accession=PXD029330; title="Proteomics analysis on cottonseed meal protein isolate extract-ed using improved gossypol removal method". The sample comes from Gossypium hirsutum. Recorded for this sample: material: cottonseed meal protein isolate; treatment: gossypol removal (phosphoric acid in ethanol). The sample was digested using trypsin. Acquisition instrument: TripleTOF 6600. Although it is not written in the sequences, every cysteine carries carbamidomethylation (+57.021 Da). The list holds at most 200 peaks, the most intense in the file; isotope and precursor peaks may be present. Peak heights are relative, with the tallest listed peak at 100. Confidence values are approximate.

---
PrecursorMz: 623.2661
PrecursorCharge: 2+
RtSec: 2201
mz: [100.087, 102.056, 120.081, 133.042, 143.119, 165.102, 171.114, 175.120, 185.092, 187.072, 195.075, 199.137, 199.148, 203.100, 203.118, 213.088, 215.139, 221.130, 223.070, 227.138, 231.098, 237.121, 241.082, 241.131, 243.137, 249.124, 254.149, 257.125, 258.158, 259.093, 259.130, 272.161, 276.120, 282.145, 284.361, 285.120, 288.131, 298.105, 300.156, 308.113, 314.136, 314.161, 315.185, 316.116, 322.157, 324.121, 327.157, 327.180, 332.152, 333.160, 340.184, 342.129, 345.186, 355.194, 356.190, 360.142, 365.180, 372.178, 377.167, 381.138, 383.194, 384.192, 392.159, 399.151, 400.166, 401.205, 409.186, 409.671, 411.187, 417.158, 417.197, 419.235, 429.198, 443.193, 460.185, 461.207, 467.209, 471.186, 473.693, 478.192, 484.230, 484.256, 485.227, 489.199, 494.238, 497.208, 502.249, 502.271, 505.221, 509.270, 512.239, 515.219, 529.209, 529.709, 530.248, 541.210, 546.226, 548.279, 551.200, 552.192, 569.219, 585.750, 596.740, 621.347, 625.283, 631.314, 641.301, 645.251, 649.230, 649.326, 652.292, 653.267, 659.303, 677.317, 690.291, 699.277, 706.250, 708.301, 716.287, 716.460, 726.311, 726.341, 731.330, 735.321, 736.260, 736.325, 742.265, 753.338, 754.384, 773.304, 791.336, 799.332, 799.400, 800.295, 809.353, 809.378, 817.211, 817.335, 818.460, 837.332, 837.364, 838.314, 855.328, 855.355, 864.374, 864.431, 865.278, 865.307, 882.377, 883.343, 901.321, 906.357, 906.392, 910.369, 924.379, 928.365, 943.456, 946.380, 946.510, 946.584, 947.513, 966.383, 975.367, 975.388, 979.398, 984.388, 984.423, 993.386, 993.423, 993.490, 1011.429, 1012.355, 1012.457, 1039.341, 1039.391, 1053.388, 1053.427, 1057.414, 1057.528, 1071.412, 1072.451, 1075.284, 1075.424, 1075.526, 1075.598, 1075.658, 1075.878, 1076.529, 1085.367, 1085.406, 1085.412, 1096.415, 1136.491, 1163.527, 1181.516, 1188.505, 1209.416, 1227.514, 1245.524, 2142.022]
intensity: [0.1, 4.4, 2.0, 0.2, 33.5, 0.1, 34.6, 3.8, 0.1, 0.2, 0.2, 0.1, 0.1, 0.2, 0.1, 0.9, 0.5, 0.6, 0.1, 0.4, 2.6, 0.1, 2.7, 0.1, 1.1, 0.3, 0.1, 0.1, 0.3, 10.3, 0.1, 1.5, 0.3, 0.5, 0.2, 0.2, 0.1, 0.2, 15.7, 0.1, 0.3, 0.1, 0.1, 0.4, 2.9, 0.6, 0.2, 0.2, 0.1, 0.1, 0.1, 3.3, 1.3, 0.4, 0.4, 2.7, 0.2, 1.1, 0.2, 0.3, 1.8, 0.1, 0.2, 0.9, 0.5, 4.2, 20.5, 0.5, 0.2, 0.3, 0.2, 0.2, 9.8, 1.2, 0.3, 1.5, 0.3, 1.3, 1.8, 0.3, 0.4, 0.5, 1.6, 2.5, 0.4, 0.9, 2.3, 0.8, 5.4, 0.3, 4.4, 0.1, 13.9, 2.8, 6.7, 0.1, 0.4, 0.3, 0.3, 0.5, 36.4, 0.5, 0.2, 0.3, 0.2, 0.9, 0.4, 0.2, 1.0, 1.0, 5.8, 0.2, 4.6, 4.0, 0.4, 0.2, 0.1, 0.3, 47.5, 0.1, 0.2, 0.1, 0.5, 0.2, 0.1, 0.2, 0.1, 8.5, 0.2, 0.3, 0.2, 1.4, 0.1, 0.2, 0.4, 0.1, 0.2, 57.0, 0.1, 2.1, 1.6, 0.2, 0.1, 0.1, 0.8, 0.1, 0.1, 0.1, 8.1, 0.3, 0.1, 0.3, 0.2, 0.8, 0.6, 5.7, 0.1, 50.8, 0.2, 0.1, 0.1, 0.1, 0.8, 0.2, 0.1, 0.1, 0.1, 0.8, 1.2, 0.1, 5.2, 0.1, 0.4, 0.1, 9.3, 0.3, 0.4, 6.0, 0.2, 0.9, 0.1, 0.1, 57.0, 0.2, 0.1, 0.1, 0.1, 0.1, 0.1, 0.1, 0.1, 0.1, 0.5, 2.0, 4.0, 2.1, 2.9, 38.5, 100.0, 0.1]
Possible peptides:
1. GLEETFCSM(ox)R, 99%
Molecular formula: C50H80N14O19S2
Monoisotopic mass: 1244.5166 Da
Mass error: +0.9 ppm
Cleavages seen: 9 of 9
Order taken from the database: none
Annotated peaks: 175.120 y1 | 322.157 y2 | 409.186 y3 | 569.219 y4 | 716.287 y5 | 817.335 y6 | 946.380 y7 | 473.693 y7^2+ | 1075.424 y8 | 1188.505 y9 | 171.114 b2 | 300.156 b3 | 429.198 b4 | 530.248 b5 | 677.317 b6 | 924.379 b8 | 1071.412 b9 | 258.158 y2-CH4SO | 392.159 y3-NH3 | 505.221 y4-CH4SO | 552.192 y4-NH3 | 652.292 y5-CH4SO | 753.338 y6-CH4SO | 799.332 y6-H2O | 400.166 y6-H2O^2+ | 882.377 y7-CH4SO | 928.365 y7-H2O | 1011.429 y8-CH4SO | 1057.414 y8-H2O | 529.209 y8-H2O^2+ | 585.750 y9-H2O^2+ | 282.145 b3-H2O | 411.187 b4-H2O | 512.239 b5-H2O | 659.303 b6-H2O | 143.119 a2 | 272.161 a3 | 401.205 a4 | 502.249 a5 | 649.326 a6 | 1245.524 precursor | 213.088 ET-H2O internal | 215.139 LE-CO internal | 221.130 TF-CO internal | 231.098 ET internal | 241.082 EE-H2O internal | 243.137 LE internal | 249.124 TF internal | 259.093 EE internal | 342.129 EET-H2O internal | 360.142 EET internal | 372.178 LEE internal | 102.056 Imm-E | 120.081 Imm-F | 133.042 Imm-C(cam) | 529.709 y8-H2O^2+ 13C